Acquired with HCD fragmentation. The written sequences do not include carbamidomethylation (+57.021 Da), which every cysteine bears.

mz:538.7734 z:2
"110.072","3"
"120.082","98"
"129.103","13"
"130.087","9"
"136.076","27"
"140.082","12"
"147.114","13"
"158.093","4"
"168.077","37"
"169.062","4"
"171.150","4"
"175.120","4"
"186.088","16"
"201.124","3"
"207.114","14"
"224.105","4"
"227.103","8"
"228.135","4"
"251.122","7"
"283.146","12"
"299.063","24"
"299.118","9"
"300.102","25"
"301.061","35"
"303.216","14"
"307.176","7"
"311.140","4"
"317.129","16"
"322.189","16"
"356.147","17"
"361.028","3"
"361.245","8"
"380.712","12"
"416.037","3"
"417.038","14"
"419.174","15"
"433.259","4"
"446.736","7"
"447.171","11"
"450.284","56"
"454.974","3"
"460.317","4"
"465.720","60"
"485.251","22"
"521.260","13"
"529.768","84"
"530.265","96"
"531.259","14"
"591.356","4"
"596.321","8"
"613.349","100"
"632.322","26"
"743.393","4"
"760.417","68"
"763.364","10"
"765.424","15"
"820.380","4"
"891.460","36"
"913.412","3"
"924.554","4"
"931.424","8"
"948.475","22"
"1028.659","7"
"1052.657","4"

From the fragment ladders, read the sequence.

The precursor at m/z 538.7734, charge 2+, has a neutral mass of 1075.532 Da.

y-ion series, C-terminus onward, starting at 19.018 (water plus a proton):
y1 147.114: +128.096 = K
y2 303.216: +156.102 = R
y3 450.284: +147.068 = F
y4 613.349: +163.065 = Y
y5 760.417: +147.068 = F
y6 891.460: +131.043 = M
y7 948.475: +57.015 = G
Between the last y ion and the whole peptide (MH+): 128.06 = Q

In the b series, reading runs from the N-terminus and begins at a proton (1.007):
b2 186.088: +185.081 = a gap that may be A + N, or G + Q (this step gives no order)
b3 317.129: +131.041 = M

Sequence matched: QGMFYFRK (theoretical mass 1075.527 Da).

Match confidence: 99%
Identified fragments: 613.35 y(4) | 120.08 immonium F | 530.27 prec-NH3²⁺ | 529.77 prec-H2O²⁺ | 760.42 y(5) | 465.72 b(7)²⁺ | 450.28 y(3) | 168.08 b(2)-H2O | 891.46 y(6) | 136.08 immonium Y | 300.10 b(3)-NH3 | 948.48 y(7) | 317.13 b(3) | 186.09 b(2) | 303.22 y(2) | 147.11 y(1) | 129.10 y(1)-H2O | 380.71 y(5)²⁺ | 283.15 int. FY-CO | 447.17 b(4)-NH3 | 130.09 y(1)-NH3 | 299.12 b(3)-H2O | 596.32 y(4)-NH3 | 307.18 y(4)²⁺ | 311.14 int. FY | 433.26 y(3)-NH3 | 169.06 b(2)-NH3 | 743.39 y(5)-NH3 | 158.09 a(2) | 913.41 b(7)-NH3